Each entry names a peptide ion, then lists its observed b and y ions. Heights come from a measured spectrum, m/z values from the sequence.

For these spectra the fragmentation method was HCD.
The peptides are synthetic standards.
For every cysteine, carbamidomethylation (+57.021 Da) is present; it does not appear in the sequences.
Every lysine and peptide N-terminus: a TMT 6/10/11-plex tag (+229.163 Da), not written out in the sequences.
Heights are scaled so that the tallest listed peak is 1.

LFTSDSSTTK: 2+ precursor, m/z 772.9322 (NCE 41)
343.254 <1.00> = b1
793.429 <0.60> = b5
376.276 <0.55> = y1
752.435 <0.55> = y5
490.323 <0.50> = b2
477.323 <0.34> = y2
591.370 <0.26> = b3
1202.610 <0.26> = y9
578.371 <0.22> = y3
1055.542 <0.22> = y8
665.403 <0.21> = y4
954.494 <0.21> = y7
880.461 <0.14> = b6
678.402 <0.12> = b4
867.462 <0.12> = y6
967.493 <0.10> = b7
1068.541 <0.08> = b8
1169.589 <0.04> = b9

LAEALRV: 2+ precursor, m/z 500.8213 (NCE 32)
442.282 <1.00> = b6²⁺
614.371 <0.96> = b4
543.334 <0.78> = b3
458.309 <0.47> = y4
727.455 <0.45> = b5
658.388 <0.43> = y6
343.254 <0.33> = b1
414.291 <0.17> = b2
118.086 <0.10> = y1
587.351 <0.07> = y5
274.187 <0.04> = y2
387.271 <0.04> = y3

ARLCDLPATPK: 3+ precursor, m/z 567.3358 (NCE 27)
423.229 <1.00> = b5²⁺
473.328 <0.59> = y2
614.339 <0.56> = b9²⁺
479.771 <0.52> = b6²⁺
563.816 <0.25> = b8²⁺
742.466 <0.23> = y5
371.737 <0.20> = y5²⁺
855.550 <0.20> = y6
528.297 <0.16> = b7²⁺
574.376 <0.15> = y3
237.168 <0.12> = y2²⁺
645.413 <0.09> = y4
958.534 <0.08> = b6
287.692 <0.06> = y3²⁺
376.276 <0.06> = y1
845.450 <0.03> = b5
1227.672 <0.03> = b9
229.158 <0.01> = b2²⁺
365.715 <0.01> = b4²⁺
428.279 <0.01> = y6²⁺
1126.624 <0.01> = b8

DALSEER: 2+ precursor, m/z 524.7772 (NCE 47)
175.119 <1.00> = y1
304.162 <0.68> = y2
416.234 <0.65> = b2
704.357 <0.50> = y6
345.197 <0.49> = b1
529.318 <0.45> = b3
616.350 <0.35> = b4
745.393 <0.16> = b5
520.236 <0.07> = y4
633.320 <0.06> = y5
433.204 <0.03> = y3

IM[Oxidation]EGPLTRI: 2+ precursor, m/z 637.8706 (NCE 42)
656.409 <1.00> = y6
343.254 <0.97> = b1
676.354 <0.47> = b4
288.203 <0.33> = y2
785.452 <0.23> = y7
490.290 <0.19> = b2
599.388 <0.16> = y5
619.332 <0.15> = b3
389.251 <0.12> = y3
132.102 <0.07> = y1
502.335 <0.05> = y4
886.491 <0.05> = b6
572.323 <0.04> = b8²⁺

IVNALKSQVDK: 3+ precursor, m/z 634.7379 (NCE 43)
376.276 <1.00> = y1
343.254 <0.81> = b1
556.366 <0.39> = b3
442.323 <0.35> = b2
627.403 <0.33> = b4
805.462 <0.29> = y5
491.303 <0.26> = y2
740.487 <0.18> = b5
590.371 <0.17> = y3
549.376 <0.14> = b6²⁺
780.480 <0.12> = y10²⁺
718.430 <0.10> = y4
763.969 <0.10> = b10²⁺
656.921 <0.09> = b8²⁺
730.945 <0.08> = y9²⁺
581.863 <0.07> = y6²⁺
638.405 <0.07> = y7²⁺
592.892 <0.06> = b7²⁺
673.924 <0.03> = y8²⁺
706.456 <0.02> = b9²⁺
1162.720 <0.02> = y6
1275.804 <0.02> = y7

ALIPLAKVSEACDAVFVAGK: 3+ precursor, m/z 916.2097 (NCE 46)
414.291 <1.00> = b2
301.207 <0.91> = b1
527.375 <0.45> = b3
504.334 <0.22> = y3
433.297 <0.20> = y2
376.276 <0.13> = y1
750.471 <0.11> = y5
603.403 <0.10> = y4
914.026 <0.07> = b13²⁺
302.205 <0.06> = y4²⁺
737.512 <0.06> = b5
583.407 <0.05> = b7²⁺
740.979 <0.04> = b10²⁺
920.577 <0.04> = y7
632.941 <0.03> = b8²⁺
808.549 <0.03> = b6
949.545 <0.03> = b14²⁺
624.428 <0.02> = b4
849.540 <0.02> = y6
676.458 <0.01> = b9²⁺
776.497 <0.01> = b11²⁺